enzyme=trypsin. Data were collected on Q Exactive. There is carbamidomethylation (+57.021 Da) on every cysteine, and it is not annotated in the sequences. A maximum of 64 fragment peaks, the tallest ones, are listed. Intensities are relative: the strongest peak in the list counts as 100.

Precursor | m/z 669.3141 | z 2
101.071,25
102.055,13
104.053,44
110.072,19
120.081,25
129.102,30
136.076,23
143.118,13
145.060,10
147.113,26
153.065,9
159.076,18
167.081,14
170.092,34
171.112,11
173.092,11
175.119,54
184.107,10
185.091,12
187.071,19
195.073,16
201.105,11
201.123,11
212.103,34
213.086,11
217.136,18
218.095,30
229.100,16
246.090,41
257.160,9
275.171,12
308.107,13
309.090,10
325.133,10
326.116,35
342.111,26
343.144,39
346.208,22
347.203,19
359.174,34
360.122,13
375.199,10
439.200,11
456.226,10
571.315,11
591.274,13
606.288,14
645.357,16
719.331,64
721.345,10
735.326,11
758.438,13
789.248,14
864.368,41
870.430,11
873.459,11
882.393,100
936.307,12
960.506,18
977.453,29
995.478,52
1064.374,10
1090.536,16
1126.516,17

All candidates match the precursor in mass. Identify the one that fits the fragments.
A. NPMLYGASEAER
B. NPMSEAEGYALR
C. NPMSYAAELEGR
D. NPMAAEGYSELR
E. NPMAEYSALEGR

It's A: NPMLYGASEAER.

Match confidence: secure
Identified fragments:
  102.06 immonium E
  104.05 immonium M
  136.08 immonium Y
  159.08 int AS
  175.12 y1
  184.11 a2
  195.07 b2-NH3
  201.11 int PM-CO
  212.10 b2
  229.10 int PM
  325.13 b3-H2O
  326.12 b3-NH3
  343.14 b3
  375.20 y3
  439.20 b4-NH3
  456.23 b4
  591.27 y5
  719.33 y7
  882.39 y8
  995.48 y9
  1126.52 y10